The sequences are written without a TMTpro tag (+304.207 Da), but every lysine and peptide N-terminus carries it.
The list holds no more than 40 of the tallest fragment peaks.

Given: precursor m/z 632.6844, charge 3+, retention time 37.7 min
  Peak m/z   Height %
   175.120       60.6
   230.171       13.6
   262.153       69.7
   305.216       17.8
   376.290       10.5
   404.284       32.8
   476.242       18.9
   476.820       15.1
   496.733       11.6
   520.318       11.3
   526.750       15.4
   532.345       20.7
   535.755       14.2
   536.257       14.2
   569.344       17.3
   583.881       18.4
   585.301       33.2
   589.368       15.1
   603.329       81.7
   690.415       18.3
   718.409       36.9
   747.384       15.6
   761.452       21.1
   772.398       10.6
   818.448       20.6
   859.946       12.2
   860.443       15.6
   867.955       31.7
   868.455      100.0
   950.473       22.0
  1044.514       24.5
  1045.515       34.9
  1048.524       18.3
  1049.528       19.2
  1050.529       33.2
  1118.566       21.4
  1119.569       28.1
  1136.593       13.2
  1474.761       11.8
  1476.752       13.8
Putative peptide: VQGTAPAPERPPESR - secure
Mods: only the fixed ones
Explained intensity: 37%
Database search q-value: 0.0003
Taxon: Mus musculus
Residues the ladder does not order: P6-R10, P11-E13
Peak annotations: 175.120 -> y1; 262.153 -> y2; 585.301 -> y5; 404.284 -> b1; 532.345 -> b2; 589.368 -> b3; 690.415 -> b4; 761.452 -> b5; 950.473 -> y8-NH3; 1118.566 -> y10-NH3; 376.290 -> a1; 305.216 -> intact tag; 1119.569 -> y10-NH3 isotope

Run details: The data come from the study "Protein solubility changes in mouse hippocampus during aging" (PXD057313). The analysed material came from Mus musculus. Conditions of this sample: run type: fraction series; material: hippocampus; fraction: 27. Protease used: trypsin. Instrument = Orbitrap Exploris 480; fragmentation = HCD.